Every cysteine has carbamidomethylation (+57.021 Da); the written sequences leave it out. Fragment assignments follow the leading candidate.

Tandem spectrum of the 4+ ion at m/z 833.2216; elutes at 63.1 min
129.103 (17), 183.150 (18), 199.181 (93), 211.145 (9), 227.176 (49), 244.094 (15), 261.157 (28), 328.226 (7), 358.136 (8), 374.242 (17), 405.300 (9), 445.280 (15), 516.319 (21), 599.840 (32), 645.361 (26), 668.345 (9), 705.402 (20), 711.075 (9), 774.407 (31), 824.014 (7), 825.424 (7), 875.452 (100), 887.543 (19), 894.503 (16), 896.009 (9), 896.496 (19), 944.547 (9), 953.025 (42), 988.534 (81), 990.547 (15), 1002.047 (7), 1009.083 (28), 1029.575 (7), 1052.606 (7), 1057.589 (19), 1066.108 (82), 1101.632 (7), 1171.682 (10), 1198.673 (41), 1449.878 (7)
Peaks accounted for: y2+ +NK 261.157 | y3+ +L 374.242 | y4+ +A 445.280 | y5+ +A 516.319 | y6+ +E 645.361 | y7+ +E 774.407 | y8+ +T 875.452 | y9+ +L 988.534 | y10+ +L 1101.632 | y11+ +P 1198.673 | y11++ 599.840 | b2+ +II 227.176 | b3+ +T 328.226 | b8+ 894.503 | b16++ 887.543 | b18++ +NE 1009.083 | b19++ +N 1066.108 | b19+++ 711.075 | y1-H2O+ 129.103 | y18-H2O++ 990.547 | b19-NH3++ 1057.589 | a2+ 199.181 | internal PL-CO 183.150 | internal PL 211.145 | internal NE 244.094 | internal NEN 358.136
Proposed peptide: IITTTNLHPVKIVMLVNENPLLTEEAALNK isolated at M+1
ID confidence: 0.90
Modifications: none
Chemical formula: C149H254N38O45S
Intensity explained: 83%
Backbone bonds with an ion: 15 of 29
Protein match: Ankyrin repeat and MYND domain-containing protein 2 (ANKMY2, Q8IV38)
Protein positions: 167-196
Species: Homo sapiens
Observed mass: 3328.857 Da (M+1 peak)

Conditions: The sample under study is from Homo sapiens. Cleaved with trypsin. These are HCD spectra.